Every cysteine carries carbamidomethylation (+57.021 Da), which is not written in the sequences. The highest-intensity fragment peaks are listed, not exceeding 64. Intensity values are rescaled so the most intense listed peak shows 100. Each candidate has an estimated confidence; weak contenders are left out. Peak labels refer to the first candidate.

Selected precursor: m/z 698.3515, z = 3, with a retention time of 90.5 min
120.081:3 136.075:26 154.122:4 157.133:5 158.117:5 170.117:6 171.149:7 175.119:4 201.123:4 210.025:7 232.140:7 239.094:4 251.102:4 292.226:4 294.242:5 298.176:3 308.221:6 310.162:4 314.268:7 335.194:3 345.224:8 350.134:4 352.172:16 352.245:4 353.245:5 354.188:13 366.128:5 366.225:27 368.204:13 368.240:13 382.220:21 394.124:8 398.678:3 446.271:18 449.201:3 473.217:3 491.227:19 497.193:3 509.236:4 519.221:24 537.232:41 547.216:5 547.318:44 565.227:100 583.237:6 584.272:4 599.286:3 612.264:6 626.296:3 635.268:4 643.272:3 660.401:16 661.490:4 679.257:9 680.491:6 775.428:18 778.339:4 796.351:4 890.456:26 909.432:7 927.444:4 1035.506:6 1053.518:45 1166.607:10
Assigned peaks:
1053.518: y9
547.318: y5
890.456: y8
136.075: imm(Y)
446.271: y4
775.428: y7
660.401: y6
1166.607: y10
394.124: internal YDD
345.224: y3
232.140: y2
909.432: b8-H2O
612.264: b5
1035.506: y9-H2O
366.128: b3
927.444: b8
350.134: internal SDF
584.272: a5
175.119: y1
251.102: b2
796.351: b7-H2O
120.081: imm(F)
449.201: internal SDFV
Call: YSDFVTTLIYDDITTIGR [high, 99%]
Elemental formula: C95H145N21O32
Calculated monoisotopic mass: 2092.0365 Da
Intensity explained: 39%
Precursor neutral mass: 2092.033 Da

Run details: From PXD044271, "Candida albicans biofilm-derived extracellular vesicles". Origin (species): Candida albicans. Experimental condition: strain: SC5314; material: biofilm-derived extracellular vesicles; medium: RPMI 1640 with HEPES; time: 48 h biofilm growth. Digested with trypsin. For these measurements the instrument was Q Exactive HF.